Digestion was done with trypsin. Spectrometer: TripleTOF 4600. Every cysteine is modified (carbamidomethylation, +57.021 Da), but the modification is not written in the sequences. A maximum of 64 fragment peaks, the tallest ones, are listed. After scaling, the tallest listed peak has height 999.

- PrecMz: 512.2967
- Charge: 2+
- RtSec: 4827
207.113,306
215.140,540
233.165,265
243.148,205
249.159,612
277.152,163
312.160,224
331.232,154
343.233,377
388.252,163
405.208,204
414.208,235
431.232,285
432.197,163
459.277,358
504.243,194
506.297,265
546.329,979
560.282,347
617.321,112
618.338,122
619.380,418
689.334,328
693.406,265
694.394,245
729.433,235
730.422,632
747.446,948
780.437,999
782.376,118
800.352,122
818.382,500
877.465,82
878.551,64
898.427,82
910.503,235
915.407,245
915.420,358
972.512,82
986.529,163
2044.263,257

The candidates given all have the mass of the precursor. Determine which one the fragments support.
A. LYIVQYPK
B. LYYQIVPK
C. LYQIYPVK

Which one? C, LYQIYPVK.

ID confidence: high, 99%
Interpreted peaks: a2 249.159, b2 277.152, y3 343.233, b3 405.208, y4 506.297, y5 619.380, y6-17 730.422, y6 747.446, b7 877.465, y7 910.503